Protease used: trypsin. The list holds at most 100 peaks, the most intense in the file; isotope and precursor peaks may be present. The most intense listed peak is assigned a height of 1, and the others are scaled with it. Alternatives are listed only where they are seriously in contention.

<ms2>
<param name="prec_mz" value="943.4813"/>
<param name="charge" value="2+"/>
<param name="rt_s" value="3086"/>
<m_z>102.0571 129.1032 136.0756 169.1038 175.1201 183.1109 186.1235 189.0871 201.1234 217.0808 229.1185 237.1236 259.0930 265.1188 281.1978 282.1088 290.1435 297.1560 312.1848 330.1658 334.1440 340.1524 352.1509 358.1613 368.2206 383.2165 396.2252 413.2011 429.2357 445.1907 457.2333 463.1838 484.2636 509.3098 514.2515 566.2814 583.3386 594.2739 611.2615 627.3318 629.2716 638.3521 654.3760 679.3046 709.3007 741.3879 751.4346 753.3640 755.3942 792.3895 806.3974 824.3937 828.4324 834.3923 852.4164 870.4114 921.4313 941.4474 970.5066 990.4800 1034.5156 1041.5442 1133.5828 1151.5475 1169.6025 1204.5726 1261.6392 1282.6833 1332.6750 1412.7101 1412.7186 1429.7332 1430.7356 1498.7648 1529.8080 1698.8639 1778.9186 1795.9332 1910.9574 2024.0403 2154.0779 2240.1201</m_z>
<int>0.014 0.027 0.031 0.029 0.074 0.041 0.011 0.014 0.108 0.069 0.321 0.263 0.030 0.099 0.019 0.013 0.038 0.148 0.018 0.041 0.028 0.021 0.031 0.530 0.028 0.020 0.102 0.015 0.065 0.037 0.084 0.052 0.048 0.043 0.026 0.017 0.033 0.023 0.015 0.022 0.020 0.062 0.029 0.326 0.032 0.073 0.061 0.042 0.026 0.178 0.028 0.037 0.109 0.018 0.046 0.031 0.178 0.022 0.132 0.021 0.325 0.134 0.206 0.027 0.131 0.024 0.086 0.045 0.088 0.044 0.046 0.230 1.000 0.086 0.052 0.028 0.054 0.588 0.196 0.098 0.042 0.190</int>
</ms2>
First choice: VEEVPAQVLELPYEDR (confidence 99%)
Molecular formula: C84H132N20O29
Theoretical neutral mass: 1884.9469 Da
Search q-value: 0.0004
Neutral mass: 1884.948 Da
Stretches of unproven order: V1-E2, P12-E14
Assignments: b(3) = 358.16 | y(5) = 679.30 | y(8) = 1034.52 | b(2) = 229.12 | y(12) = 1429.73 | y(9) = 1133.58 | y(6) = 792.39 | y(7) = 921.43 | internal PAQ = 297.16 | a(2) = 201.12 | internal VPAQ = 396.23 | y(11) = 1332.68 | y(10) = 1261.64 | b(4) = 457.23 | y(1) = 175.12 | a(4) = 429.24 | internal PAQVLE = 638.35 | y(12)-NH3 = 1412.71 | internal PAQVL = 509.31 | a(3) = 330.17 | y(2) = 290.14 | Y immonium = 136.08 | b(3)-H2O = 340.15